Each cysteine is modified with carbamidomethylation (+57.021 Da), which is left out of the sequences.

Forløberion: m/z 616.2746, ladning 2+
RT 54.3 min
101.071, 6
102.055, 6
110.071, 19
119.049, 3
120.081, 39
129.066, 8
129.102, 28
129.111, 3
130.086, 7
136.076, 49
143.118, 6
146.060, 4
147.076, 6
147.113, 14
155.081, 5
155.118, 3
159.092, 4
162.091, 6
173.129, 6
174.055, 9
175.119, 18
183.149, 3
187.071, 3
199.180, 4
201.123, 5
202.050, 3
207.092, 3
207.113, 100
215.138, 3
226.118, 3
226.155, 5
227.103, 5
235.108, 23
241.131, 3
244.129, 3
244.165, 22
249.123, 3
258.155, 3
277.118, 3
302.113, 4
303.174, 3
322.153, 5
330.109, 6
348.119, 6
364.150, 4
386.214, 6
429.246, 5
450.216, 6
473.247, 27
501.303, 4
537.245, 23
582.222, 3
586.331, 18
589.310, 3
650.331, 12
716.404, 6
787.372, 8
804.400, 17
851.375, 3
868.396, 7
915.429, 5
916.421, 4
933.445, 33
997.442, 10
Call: SFEW[Dioxidation]LSQM[Oxidation]R (probable)
PTMs: dioxidation on W4 and oxidation on M8 | Formula: C53H78N14O18S | Monoisotopic mass: 1230.5339 Da | Intensity explained: 55% | Bond coverage: 7 of 8 | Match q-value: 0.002
Labelled peaks: 101.071 immonium Q, 102.055 immonium E, 120.081 immonium F, 159.092 immonium W, 175.119 y1, 207.113 a2, 235.108 b2, 258.155 y2-CH4SO, 322.153 y2, 364.150 b3, 386.214 y3-CH4SO, 450.216 y3, 473.247 y4-CH4SO, 537.245 y4, 582.222 b4, 586.331 y5-CH4SO, 650.331 y5, 804.400 y6-CH4SO, 851.375 y6-NH3, 868.396 y6, 933.445 y7-CH4SO, 997.442 y7

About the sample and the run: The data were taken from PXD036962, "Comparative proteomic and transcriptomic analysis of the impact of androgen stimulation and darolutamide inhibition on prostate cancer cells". Species: Homo sapiens. Conditions of this sample: strain: VCaP; material: prostate cancer cell line. The protease here was trypsin. Setup: Q Exactive Plus, HCD.